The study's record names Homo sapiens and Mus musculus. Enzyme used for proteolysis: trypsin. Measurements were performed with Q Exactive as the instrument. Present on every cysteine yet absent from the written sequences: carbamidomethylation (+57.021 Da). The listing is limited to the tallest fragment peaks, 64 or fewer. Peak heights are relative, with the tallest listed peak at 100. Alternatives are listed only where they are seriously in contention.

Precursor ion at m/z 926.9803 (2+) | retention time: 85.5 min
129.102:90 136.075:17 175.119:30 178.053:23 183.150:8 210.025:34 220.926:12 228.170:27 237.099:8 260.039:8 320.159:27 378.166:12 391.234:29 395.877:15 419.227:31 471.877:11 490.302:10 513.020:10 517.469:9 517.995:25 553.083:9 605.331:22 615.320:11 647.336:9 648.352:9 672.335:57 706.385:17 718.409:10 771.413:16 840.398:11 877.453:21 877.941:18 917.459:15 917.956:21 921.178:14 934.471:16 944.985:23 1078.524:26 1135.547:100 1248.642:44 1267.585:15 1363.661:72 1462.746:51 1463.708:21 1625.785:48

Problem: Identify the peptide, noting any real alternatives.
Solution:
* VKYVDLGGSYVGPTQNR | 0.99

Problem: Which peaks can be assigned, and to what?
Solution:
136.075 imm(Y)
175.119 y1
228.170 b2
320.159 YVG internal
378.166 YVD internal
391.234 b3
490.302 b4
605.331 b5
615.320 y5
672.335 y6
718.409 b6
771.413 y7
877.453 y16^2+
917.459 y8-NH3
934.471 y8
1078.524 y10
1135.547 y11
1248.642 y12
1363.661 y13
1462.746 y14
1625.785 y15

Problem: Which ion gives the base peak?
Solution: m/z 1135.547 is due to y11, that is, the last 11 residues (GGSYVGPTQNR), charge 1+.

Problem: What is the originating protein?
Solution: Amine oxidase [flavin-containing] B (MAOB, P27338, Homo sapiens), residues 51 to 67 (other genes whose proteins hold it: 1).

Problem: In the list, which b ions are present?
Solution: b2, b3, b4, b5 and b6.